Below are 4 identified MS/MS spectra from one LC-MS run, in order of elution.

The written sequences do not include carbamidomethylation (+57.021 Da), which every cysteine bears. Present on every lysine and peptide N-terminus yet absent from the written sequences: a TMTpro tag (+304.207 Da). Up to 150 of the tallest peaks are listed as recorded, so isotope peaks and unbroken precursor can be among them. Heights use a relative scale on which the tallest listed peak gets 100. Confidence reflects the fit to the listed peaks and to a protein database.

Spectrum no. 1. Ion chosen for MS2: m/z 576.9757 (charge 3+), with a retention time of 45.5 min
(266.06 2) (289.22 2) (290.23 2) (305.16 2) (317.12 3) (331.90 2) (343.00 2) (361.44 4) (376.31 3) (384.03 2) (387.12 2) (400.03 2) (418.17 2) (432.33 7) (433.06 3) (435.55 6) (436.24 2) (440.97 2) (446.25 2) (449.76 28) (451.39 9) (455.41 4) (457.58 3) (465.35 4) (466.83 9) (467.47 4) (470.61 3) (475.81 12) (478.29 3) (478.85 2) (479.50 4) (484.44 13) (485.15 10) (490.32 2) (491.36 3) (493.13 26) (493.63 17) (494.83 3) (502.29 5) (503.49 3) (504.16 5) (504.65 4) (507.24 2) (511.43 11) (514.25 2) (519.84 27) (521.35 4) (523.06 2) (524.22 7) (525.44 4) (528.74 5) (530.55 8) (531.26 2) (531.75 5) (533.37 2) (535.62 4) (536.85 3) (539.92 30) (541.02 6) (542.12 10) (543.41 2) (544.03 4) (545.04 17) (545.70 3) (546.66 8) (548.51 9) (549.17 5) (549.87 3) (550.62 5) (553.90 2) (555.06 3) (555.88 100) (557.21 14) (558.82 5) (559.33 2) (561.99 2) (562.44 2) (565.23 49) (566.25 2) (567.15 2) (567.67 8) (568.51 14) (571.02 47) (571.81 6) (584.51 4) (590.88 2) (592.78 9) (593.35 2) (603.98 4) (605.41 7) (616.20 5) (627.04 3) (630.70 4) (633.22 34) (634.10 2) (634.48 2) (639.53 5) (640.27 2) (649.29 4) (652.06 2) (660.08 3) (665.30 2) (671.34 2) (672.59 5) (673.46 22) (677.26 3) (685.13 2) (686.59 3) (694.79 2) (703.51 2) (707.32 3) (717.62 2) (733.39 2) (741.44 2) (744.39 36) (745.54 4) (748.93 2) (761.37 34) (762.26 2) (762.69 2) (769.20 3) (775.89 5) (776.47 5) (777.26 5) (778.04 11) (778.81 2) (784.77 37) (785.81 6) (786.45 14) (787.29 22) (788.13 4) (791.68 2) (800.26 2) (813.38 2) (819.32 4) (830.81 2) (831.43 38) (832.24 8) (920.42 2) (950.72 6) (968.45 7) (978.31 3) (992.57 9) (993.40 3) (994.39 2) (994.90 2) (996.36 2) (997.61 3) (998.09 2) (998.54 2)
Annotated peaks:
  376.31 b1
  449.76 b6++
  475.81 y9-H2O++
  484.44 b7-H2O++ or y9++
  493.13 b7++
  519.84 b8-H2O++
  539.92 y10-H2O++
  548.51 b9-H2O++ or y10++
  557.21 b9++
  571.02 p-H2O+++
  592.78 b10++
  633.22 b4
  634.10 b4 M+1
  673.46 y6
  744.39 y7
  745.54 y7 M+1
  761.37 b5
  762.26 b5 M+1
  778.04 b13++
  831.43 y8
  832.24 y8 M+1
Putative peptide: AGAEQHSAGAIAWR
Confidence: 99%
Other candidates: nothing close
Modified residues: only the fixed ones; Theoretical neutral mass: 1727.9028 Da; Precursor mass error: +1.4 ppm; Taxon: Mus musculus

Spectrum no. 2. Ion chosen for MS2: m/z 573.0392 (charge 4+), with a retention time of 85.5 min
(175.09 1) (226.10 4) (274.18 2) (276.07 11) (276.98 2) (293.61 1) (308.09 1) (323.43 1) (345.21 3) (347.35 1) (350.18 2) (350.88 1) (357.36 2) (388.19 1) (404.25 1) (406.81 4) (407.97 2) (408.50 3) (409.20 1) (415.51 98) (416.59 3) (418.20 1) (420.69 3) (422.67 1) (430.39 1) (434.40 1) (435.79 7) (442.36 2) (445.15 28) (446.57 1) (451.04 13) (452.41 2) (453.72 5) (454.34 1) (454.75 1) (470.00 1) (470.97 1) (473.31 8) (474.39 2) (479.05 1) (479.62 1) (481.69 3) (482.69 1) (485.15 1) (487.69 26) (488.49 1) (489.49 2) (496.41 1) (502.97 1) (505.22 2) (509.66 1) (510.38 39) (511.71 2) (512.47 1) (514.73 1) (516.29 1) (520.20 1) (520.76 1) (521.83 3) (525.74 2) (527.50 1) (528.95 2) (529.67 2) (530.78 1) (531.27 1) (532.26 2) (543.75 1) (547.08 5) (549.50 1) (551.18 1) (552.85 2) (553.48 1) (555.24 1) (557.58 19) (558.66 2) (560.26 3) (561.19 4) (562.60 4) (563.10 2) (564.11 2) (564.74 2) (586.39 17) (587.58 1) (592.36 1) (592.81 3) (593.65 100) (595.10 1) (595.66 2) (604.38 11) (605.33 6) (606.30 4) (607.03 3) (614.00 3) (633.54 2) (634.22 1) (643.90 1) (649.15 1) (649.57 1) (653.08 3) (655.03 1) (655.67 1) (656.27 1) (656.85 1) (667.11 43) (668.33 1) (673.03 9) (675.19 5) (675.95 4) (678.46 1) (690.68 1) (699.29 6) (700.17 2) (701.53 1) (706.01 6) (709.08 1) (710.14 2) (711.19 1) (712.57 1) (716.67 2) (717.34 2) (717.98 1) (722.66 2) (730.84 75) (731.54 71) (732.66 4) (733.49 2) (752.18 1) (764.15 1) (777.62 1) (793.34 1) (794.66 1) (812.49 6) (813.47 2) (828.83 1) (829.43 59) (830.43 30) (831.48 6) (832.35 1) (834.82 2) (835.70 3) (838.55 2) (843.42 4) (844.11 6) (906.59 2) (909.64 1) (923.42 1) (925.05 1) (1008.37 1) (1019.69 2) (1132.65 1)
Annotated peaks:
  345.21 y3
  415.51 y7++
  473.31 y4
  474.39 y4 M+1
  557.58 b6++
  586.39 y5-H2O
  587.58 y5-H2O M+1
  593.65 b7++
  604.38 y5
  667.11 b8++
  710.14 y12++
  730.84 b9++
  812.49 y7-NH3
  813.47 y7-NH3 M+1
  829.43 y7
  830.43 y7 M+1
Putative peptide: HWNEWGAFQPQMQAVR
Confidence: 99%
Other candidates: nothing close
Modified residues: only the fixed ones; Theoretical neutral mass: 2288.1234 Da; Precursor mass error: +1.9 ppm; Taxon: Mus musculus

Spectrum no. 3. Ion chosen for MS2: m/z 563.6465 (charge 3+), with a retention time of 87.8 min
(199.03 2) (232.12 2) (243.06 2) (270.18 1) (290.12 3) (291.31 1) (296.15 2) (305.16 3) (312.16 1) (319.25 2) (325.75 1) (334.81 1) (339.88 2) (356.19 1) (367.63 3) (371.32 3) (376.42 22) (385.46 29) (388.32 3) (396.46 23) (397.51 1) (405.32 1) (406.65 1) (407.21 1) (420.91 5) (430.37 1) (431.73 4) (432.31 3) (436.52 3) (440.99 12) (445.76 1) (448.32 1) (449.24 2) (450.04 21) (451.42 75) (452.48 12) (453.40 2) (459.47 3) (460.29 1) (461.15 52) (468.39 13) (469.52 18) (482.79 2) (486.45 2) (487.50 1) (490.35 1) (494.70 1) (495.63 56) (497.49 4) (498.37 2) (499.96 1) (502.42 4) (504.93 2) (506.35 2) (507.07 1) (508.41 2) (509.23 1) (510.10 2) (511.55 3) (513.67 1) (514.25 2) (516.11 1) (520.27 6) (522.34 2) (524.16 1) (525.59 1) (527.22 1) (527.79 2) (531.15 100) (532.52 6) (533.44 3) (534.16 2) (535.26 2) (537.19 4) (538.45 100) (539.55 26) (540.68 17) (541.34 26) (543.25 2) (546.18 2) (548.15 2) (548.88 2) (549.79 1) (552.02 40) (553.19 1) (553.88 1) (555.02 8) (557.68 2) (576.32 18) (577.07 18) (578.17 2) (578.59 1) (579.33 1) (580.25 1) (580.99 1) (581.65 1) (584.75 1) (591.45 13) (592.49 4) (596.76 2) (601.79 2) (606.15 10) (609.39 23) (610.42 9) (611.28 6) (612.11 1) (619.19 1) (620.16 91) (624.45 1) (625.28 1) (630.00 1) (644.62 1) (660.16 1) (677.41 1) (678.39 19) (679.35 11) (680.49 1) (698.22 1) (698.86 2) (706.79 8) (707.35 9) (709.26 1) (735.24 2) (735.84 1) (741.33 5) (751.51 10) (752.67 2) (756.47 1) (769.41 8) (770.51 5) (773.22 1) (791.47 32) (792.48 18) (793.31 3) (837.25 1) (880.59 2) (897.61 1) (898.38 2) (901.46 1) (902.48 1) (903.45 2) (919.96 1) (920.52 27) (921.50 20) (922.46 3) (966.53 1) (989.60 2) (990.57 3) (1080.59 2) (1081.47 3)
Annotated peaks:
  376.42 y4-H2O++
  385.46 y4++
  396.46 b4++
  450.04 y5++
  451.42 y1
  452.48 y1 M+1
  461.15 b5++
  538.45 y2
  539.55 y2 M+1
  576.32 b7++
  591.45 y3-H2O
  592.49 y3-H2O M+1
  609.39 y3
  610.42 y3 M+1
  620.16 b8++
  678.39 b3
  679.35 b3 M+1
  769.41 y4
  770.51 y4 M+1
  791.47 b4
  792.48 b4 M+1
  898.38 y5
  920.52 b5
  921.50 b5 M+1
Putative peptide: MELLECASK
Confidence: 99%
Other candidates: nothing close
Modified residues: only the fixed ones; Theoretical neutral mass: 1687.9134 Da; Precursor mass error: +2.5 ppm; Taxon: Mus musculus

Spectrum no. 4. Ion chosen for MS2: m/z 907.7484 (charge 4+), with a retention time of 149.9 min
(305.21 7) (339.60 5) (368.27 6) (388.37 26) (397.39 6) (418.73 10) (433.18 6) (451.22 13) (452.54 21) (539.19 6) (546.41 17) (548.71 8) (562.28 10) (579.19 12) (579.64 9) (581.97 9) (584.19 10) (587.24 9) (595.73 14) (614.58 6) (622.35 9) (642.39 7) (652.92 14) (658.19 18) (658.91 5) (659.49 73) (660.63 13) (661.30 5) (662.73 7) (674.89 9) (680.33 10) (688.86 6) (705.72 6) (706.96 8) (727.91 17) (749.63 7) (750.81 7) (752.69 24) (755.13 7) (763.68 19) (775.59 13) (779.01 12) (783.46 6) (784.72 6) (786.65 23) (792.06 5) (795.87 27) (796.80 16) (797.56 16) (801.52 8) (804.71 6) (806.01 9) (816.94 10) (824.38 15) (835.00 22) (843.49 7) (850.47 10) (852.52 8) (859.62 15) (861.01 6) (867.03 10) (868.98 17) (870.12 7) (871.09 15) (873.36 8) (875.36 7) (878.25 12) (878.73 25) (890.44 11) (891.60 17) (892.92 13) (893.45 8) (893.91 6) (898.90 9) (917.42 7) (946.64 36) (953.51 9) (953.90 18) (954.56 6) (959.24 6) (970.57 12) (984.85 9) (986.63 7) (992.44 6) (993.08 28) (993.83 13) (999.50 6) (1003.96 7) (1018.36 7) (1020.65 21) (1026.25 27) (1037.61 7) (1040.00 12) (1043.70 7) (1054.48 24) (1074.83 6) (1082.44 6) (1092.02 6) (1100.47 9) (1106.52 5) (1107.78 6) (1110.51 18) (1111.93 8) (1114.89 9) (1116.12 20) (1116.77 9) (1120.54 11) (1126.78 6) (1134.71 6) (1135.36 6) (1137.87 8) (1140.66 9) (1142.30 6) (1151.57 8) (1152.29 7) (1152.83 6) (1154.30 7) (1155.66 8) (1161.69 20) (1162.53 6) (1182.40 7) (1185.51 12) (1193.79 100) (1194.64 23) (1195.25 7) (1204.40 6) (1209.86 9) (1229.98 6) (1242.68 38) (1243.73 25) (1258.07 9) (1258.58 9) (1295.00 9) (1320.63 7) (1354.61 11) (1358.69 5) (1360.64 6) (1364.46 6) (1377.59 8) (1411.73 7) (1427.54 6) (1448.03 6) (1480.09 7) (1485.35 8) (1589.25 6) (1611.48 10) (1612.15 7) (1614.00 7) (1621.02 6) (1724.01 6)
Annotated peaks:
  388.37 y4++
  433.18 b1
  451.22 y1
  546.41 b2
  562.28 y2-NH3
  579.19 y2
  642.39 b3-NH3
  659.49 b3
  660.63 b3 M+1
  775.59 y4
  868.98 y12++
  890.44 y5
  946.64 b15++
  953.90 y14++
  1037.61 y6
  1120.54 b18++ or y7-H2O
  1193.79 y19++
  1242.68 b8
  1243.73 b8 M+1
  1258.07 y20++
  1485.35 y24++
Putative peptide: QILPFPLEPAPTLGLFSNYSTM[+15.9949]DPVQK
Confidence: 90%
Other candidates: nothing close
Modified residues: oxidation on M22; Theoretical neutral mass: 3626.9555 Da; Precursor mass error: +2.5 ppm; Taxon: Mus musculus

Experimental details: The sample was sourced from Mus musculus. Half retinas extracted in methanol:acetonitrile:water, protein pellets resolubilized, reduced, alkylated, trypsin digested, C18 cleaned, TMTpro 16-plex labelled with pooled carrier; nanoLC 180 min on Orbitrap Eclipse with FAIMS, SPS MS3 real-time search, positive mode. Recorded for this sample: material: retina; mixed conditions: nine mouse strains at 4, 12 and 18 months, both sexes, plus pooled carrier channel. The digest was prepared with trypsin. Instrument used: Orbitrap Eclipse. Fragmentation used: CID. Fragment m/z values are accurate only to about 0.5.